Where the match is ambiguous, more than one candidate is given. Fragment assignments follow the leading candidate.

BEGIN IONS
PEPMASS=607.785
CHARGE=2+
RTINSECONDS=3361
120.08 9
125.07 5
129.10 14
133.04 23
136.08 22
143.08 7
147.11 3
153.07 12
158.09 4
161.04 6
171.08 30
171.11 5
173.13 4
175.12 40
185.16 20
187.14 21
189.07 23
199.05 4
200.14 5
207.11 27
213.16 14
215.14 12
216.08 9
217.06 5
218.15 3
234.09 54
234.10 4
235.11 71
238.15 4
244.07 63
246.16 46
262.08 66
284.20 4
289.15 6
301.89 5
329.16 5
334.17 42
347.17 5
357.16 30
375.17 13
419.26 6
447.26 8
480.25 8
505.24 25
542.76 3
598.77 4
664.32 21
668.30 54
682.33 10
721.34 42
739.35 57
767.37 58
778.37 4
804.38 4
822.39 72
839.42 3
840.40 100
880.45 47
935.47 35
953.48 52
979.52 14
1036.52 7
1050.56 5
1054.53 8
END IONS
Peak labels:
y1: 175.12
y4: 480.25
y5: 682.33
y6: 739.35
y7: 840.40
y8: 953.48
y9: 1054.53
b2: 262.08
b3: 375.17
y1-NH3: 158.09
y5-H2O: 664.32
y6-H2O: 721.34
y7-H2O: 822.39
y8-H2O: 935.47
y9-H2O: 1036.52
b2-H2O: 244.07
b3-H2O: 357.16
a1: 133.04
a2: 234.09
a3: 347.17
prec-H2O^2+: 598.77
int TI-CO: 187.14
int TI: 215.14
imm. F: 120.08
Proposed peptides:
1. C[Carbamidomethyl]TITGW[Oxidation]GFTR (prob. 90%)
Chemical formula: C53H79N15O16S; Intensity explained: 54%; From protein: Transmembrane protease serine 9 (TMPRSS9, A0A2B4SA38); Order taken from the database: G7-T9

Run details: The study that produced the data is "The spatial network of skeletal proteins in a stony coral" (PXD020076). Sample source (organism): Stylophora pistillata. Recorded for this sample: material: skeleton (cleaned skeletal powder); treatment: BS3 cross-linking; extract: EDTA-insoluble skeletal organic matrix. The peptides result from digestion with trypsin. Data were collected on Q Exactive HF.